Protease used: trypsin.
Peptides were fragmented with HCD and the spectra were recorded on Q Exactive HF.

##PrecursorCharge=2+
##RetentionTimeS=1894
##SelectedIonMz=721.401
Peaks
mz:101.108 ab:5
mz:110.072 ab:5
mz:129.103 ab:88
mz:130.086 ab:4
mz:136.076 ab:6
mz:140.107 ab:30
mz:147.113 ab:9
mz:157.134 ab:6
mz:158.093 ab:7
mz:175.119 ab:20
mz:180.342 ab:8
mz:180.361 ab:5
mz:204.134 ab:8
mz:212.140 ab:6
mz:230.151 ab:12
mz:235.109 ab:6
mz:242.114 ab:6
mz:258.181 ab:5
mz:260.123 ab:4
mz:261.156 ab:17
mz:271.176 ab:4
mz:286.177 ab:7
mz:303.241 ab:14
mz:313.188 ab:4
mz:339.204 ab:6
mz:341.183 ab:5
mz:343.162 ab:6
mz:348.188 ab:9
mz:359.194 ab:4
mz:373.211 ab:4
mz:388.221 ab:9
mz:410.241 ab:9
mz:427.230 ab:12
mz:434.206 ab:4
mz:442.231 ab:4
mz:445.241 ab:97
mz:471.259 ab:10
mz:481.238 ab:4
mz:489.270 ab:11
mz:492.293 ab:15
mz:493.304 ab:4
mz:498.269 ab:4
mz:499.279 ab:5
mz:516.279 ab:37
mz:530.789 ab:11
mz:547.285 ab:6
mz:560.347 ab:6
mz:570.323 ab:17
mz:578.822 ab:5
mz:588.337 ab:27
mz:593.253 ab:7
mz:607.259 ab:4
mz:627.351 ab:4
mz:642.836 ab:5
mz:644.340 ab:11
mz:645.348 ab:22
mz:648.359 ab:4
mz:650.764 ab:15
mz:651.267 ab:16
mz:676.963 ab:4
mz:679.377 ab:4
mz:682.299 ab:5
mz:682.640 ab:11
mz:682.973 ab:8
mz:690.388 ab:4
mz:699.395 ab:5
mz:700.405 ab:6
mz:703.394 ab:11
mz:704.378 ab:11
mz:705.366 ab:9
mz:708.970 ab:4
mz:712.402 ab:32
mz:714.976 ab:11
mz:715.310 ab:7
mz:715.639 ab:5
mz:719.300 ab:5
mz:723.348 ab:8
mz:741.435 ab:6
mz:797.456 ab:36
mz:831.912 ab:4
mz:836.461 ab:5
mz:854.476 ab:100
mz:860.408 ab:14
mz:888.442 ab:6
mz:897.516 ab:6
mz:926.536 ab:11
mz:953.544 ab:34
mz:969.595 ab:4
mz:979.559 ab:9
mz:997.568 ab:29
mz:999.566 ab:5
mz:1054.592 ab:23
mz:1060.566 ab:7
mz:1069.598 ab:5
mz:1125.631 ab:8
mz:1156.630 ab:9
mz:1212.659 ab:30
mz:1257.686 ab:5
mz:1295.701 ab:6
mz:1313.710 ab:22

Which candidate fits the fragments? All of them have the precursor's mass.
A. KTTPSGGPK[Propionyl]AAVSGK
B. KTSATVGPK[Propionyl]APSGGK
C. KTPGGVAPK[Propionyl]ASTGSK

Answer: B (KTSATVGPK[Propionyl]APSGGK). b and y ions with a match: 7 for A, 22 for B and 6 for C.

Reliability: 0.90
Annotated peaks: 101.108: a1; 129.103: y1-H2O; 130.086: y1-NH3; 147.113: y1; 204.134: y2; 212.140: b2-H2O; 230.151: b2; 242.114: internal PSG; 260.123: internal TSA; 261.156: y3; 339.204: internal GPK[Propionyl]; 348.188: y4; 359.194: internal SATV; 388.221: b4; 410.241: internal GPK[Propionyl]A; 427.230: y5-H2O; 445.241: y5; 471.259: b5-H2O; 489.270: b5; 498.269: y6-H2O; 516.279: y6; 570.323: b6-H2O; 588.337: b6; 627.351: b7-H2O; 648.359: b14 2+; 700.405: y7; 712.402: prec-H2O 2+; 797.456: y8; 836.461: y9-H2O; 854.476: y9; 926.536: b9; 953.544: y10; 979.559: b10-H2O; 997.568: b10; 1054.592: y11; 1125.631: y12; 1212.659: y13; 1295.701: b14; 1313.710: y14